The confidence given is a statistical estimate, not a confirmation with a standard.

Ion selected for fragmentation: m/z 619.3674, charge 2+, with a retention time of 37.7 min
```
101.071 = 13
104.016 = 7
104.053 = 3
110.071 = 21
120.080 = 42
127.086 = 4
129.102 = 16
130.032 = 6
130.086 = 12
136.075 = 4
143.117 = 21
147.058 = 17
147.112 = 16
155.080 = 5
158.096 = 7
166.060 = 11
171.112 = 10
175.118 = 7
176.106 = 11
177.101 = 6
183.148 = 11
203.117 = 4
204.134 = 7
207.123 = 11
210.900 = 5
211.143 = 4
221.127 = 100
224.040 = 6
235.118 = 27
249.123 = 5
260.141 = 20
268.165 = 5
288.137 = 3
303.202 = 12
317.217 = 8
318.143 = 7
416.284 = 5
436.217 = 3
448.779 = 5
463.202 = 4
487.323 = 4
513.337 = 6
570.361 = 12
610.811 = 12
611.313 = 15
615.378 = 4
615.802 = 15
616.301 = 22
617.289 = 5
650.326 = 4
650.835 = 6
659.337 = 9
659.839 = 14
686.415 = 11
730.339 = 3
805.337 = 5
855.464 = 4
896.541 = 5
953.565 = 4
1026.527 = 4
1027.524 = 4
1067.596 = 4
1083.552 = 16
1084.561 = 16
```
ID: AVNGPIAQAVLGK, 0.80; alternatively AVNGPIAQAVIGK, 0.15
Assigned peaks (top candidate): 143.12 [a2], 129.10 [y1-H2O], 147.11 [y1], 101.07 [Q immonium], 130.09 [y1-NH3], 686.42 [y7], 171.11 [b2], 317.22 [y3], 204.13 [y2], 448.78 [y9^2+], 416.28 [y4], 953.57 [y10], 615.38 [y6], 487.32 [y5]

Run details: enzyme=trypsin. The spectra were recorded on Q Exactive HF.